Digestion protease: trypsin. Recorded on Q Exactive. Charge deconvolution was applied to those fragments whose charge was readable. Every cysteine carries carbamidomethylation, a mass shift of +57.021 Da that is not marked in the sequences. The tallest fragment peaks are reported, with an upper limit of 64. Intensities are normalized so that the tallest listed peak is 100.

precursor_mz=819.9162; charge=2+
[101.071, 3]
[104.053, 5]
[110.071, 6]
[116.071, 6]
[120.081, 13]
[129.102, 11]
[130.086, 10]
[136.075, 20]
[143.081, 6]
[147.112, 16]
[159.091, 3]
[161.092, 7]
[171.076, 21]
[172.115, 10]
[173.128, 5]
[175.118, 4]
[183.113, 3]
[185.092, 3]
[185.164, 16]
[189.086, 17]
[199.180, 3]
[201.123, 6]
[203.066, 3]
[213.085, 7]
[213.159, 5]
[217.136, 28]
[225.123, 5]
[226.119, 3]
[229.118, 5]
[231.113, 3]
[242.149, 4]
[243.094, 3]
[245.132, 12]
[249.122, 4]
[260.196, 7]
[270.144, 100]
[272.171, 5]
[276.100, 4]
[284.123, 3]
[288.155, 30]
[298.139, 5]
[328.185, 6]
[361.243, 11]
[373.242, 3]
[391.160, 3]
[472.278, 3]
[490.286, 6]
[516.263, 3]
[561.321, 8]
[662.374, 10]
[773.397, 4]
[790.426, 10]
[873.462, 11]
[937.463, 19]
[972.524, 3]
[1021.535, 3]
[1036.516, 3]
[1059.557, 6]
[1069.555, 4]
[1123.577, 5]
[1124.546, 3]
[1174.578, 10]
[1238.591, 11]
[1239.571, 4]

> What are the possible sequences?
STVIDSVM(+15.99)QTAETLK
Estimated probability: 0.99
Also possible: none

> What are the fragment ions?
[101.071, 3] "imm(Q)"
[104.053, 5] "imm(M)"
[110.071, 6] "n/a"
[116.071, 6] "n/a"
[120.081, 13] "n/a"
[129.102, 11] "y1-H2O"
[130.086, 10] "y1-NH3"
[136.075, 20] "n/a"
[143.081, 6] "n/a"
[147.112, 16] "y1"
[159.091, 3] "n/a"
[161.092, 7] "a2"
[171.076, 21] "b2-H2O"
[172.115, 10] "n/a"
[173.128, 5] "int. TV-CO"
[175.118, 4] "n/a"
[183.113, 3] "int. TV-H2O"
[185.092, 3] "n/a"
[185.164, 16] "int. VI-CO"
[189.086, 17] "b2"
[199.180, 3] "n/a"
[201.123, 6] "int. TV"
[203.066, 3] "int. DS"
[213.085, 7] "n/a"
[213.159, 5] "int. VI"
[217.136, 28] "n/a"
[225.123, 5] "n/a"
[226.119, 3] "n/a"
[229.118, 5] "int. ID"
[231.113, 3] "n/a"
[242.149, 4] "n/a"
[243.094, 3] "n/a"
[245.132, 12] "n/a"
[249.122, 4] "n/a"
[260.196, 7] "y2"
[270.144, 100] "b3-H2O"
[272.171, 5] "n/a"
[276.100, 4] "int. M(+15.99)Q"
[284.123, 3] "n/a"
[288.155, 30] "b3"
[298.139, 5] "n/a"
[328.185, 6] "int. VID"
[361.243, 11] "y3"
[373.242, 3] "n/a"
[391.160, 3] "n/a"
[472.278, 3] "y4-H2O"
[490.286, 6] "y4"
[516.263, 3] "b5"
[561.321, 8] "y5"
[662.374, 10] "y6"
[773.397, 4] "y7-NH3"
[790.426, 10] "y7"
[873.462, 11] "y8-CH4SO"
[937.463, 19] "y8"
[972.524, 3] "n/a"
[1021.535, 3] "n/a"
[1036.516, 3] "n/a"
[1059.557, 6] "n/a"
[1069.555, 4] "n/a"
[1123.577, 5] "n/a"
[1124.546, 3] "n/a"
[1174.578, 10] "n/a"
[1238.591, 11] "y11"
[1239.571, 4] "n/a"